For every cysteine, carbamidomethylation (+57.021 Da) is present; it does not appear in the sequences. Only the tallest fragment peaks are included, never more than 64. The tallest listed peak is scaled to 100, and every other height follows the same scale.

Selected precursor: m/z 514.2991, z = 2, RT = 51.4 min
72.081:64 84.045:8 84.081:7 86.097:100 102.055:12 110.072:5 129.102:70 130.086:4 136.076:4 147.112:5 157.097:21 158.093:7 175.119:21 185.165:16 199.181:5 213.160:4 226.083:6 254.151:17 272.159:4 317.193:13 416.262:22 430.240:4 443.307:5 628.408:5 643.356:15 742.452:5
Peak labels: 86.097 [imm(L/I)]; 129.102 [a2]; 72.081 [imm(V)]; 416.262 [y4]; 175.119 [y1]; 157.097 [b2]; 185.165 [int(LV-CO)]; 317.193 [y3]; 102.055 [imm(E)]; 84.045 [imm(E-H2O)]; 158.093 [y1-NH3]; 628.408 [y6]; 742.452 [y7]; 213.160 [int(LV)]
Possible peptides:
* GVENLVVAAR (0.99)
Modified residues: none
Molecular formula: C44H78N14O14
Monoisotopic mass: 1026.5822 Da
Precursor mass error: +1.4 ppm
Bonds covered: 6 of 9

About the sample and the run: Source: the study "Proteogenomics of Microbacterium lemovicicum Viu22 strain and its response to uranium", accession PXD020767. The sample originates from Microbacterium sp. LEw-1055. Recorded for this sample: strain: Viu22. The proteins had been digested by trypsin. The mass spectrometer was Q Exactive HF.